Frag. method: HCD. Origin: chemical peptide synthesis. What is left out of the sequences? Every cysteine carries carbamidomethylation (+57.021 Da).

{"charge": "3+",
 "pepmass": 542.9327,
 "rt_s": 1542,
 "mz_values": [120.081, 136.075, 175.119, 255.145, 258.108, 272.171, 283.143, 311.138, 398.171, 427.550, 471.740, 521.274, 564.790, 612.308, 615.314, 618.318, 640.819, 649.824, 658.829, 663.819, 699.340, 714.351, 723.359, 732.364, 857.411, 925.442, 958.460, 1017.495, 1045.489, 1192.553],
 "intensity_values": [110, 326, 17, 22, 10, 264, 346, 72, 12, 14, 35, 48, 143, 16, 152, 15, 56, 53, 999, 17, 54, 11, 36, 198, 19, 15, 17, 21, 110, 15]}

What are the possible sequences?
YFSTSVSRPGSGEPR
Chance of being right: 99%

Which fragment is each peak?
175.12 (y1 +R) | 272.17 (y2 +P) | 699.34 (y7) | 471.74 (y9²⁺ +SR) | 521.27 (y10²⁺ +V) | 564.79 (y11²⁺ +S) | 615.31 (y12²⁺ +T) | 658.83 (y13²⁺ +S) | 732.36 (y14²⁺ +F) | 311.14 (b2 +YF) | 398.17 (b3 +S) | 255.15 (y2-NH3) | 925.44 (y9-NH3) | 649.82 (y13-H2O²⁺) | 723.36 (y14-H2O²⁺) | 283.14 (a2) | 120.08 (F immonium) | 136.08 (Y immonium)

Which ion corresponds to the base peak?
The peak at m/z 658.829 is the ion y13²⁺, which here means the last 13 residues (STSVSRPGSGEPR), charge 2+.